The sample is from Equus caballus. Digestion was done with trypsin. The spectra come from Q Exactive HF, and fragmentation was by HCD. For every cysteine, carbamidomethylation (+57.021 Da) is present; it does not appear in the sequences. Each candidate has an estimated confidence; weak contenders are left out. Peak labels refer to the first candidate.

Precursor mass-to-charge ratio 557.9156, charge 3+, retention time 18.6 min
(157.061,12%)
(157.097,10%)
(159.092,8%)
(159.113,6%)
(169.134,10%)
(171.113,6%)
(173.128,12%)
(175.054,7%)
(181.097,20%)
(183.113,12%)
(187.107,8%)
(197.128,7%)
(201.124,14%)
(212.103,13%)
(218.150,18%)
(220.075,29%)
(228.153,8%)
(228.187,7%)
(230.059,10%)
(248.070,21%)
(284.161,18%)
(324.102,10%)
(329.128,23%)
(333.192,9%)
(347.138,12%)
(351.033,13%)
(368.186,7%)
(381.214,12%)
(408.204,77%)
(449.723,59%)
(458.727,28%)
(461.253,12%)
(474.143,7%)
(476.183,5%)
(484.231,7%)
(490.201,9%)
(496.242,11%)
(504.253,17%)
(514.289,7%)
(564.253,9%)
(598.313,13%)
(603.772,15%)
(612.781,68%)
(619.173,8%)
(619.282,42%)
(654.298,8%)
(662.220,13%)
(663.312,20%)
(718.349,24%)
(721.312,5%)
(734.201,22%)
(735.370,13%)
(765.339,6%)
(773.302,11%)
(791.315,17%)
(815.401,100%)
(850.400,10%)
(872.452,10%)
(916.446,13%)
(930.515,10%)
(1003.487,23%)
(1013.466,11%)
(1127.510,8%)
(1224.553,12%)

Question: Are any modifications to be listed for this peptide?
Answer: No modification to report.

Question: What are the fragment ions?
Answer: 333.19 [y2], 461.25 [y4], 598.31 [y5], 735.37 [y6], 368.19 [y6^2], 850.40 [y7], 1013.47 [y8], 1127.51 [y9], 564.25 [y9^2], 1224.55 [y10], 612.78 [y10^2], 663.31 [y11^2], 248.07 [b2], 347.14 [b3], 718.35 [y6-NH3], 603.77 [y10-H2O^2], 654.30 [y11-H2O^2], 230.06 [b2-H2O], 329.13 [b3-H2O], 220.08 [a2], 159.09 [imm W]

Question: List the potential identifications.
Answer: CSVTPNYDHHGAWK
Est. probability: 0.99

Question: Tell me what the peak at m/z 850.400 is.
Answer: Identity of m/z 850.400: y7 - the last 7 residues (DHHGAWK), charge 1+.